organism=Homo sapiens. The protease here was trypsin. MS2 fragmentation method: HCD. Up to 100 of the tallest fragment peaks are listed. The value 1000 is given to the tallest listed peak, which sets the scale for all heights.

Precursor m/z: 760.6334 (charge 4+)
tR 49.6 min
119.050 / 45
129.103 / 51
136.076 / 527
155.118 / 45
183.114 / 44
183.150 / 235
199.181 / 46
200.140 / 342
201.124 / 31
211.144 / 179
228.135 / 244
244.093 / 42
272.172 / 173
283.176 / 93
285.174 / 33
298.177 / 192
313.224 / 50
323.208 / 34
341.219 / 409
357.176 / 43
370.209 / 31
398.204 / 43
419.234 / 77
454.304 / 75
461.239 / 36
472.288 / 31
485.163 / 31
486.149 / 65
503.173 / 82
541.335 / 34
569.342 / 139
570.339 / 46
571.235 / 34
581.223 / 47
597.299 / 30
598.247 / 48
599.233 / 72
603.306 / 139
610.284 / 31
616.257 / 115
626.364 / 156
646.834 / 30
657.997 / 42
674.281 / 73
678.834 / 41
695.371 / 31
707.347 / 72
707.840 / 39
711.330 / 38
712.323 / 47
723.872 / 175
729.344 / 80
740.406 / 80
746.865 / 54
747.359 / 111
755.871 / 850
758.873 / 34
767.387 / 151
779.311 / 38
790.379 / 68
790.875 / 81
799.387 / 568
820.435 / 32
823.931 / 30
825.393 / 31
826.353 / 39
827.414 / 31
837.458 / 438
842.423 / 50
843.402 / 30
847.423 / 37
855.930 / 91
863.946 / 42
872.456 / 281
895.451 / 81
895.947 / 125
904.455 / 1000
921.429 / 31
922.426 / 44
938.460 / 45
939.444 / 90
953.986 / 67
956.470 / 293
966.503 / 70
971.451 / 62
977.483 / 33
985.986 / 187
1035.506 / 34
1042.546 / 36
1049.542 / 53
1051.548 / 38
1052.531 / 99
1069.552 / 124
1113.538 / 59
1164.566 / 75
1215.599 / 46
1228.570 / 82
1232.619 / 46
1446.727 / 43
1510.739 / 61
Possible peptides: {"NLLLSGDNELYPLSPGKDM[Oxidation]EPNGPSLPR": "99%"}
Modified residues: oxidation on M19; Molecular formula: C132H211N35O45S; Error: +0.9 ppm; Intensity explained: 86%; Protein match: Oxysterol-binding protein-related protein 5 (OSBPL5, Q9H0X9); Residues: 31-58; Precursor neutral mass: 3038.504 Da
Peak annotations:
272.172	y_2
472.288	y_4
569.342	y_5
285.174	y_5(2+)
626.364	y_6
740.406	y_7
837.458	y_8
419.234	y_8(2+)
966.503	y_9
1113.538	y_10
1228.570	y_11
678.834	y_12(2+)
707.347	y_13(2+)
1510.739	y_14
755.871	y_14(2+)
799.387	y_15(2+)
855.930	y_16(2+)
904.455	y_17(2+)
603.306	y_17(3+)
985.986	y_18(2+)
228.135	b_2
341.219	b_3
454.304	b_4
541.335	b_5
956.470	b_9
1069.552	b_10
1232.619	b_11
820.435	y_8-NH3
1049.542	y_10-CH4SO
1164.566	y_11-CH4SO
646.834	y_12-CH4SO(2+)
1446.727	y_14-CH4SO
723.872	y_14-CH4SO(2+)
746.865	y_14-H2O(2+)
747.359	y_14-NH3(2+)
767.387	y_15-CH4SO(2+)
790.379	y_15-H2O(2+)
790.875	y_15-NH3(2+)
823.931	y_16-CH4SO(2+)
847.423	y_16-NH3(2+)
872.456	y_17-CH4SO(2+)
895.451	y_17-H2O(2+)
895.947	y_17-NH3(2+)
953.986	y_18-CH4SO(2+)
977.483	y_18-NH3(2+)
323.208	b_3-H2O
695.371	b_7-H2O
938.460	b_9-H2O
939.444	b_9-NH3
1051.548	b_10-H2O
1052.531	b_10-NH3
1215.599	b_11-NH3
200.140	a_2
313.224	a_3
183.114	int. LS-H2O
183.150	int. PL-CO
201.124	int. LS
211.144	int. PL
244.093	int. NE
283.176	int. PGK
298.177	int. PLS
357.176	int. NEL
370.209	int. SPGK
398.204	int. PGKD
461.239	int. YPLS
674.281	int. PGKDM[Oxidation]E
136.076	immonium Y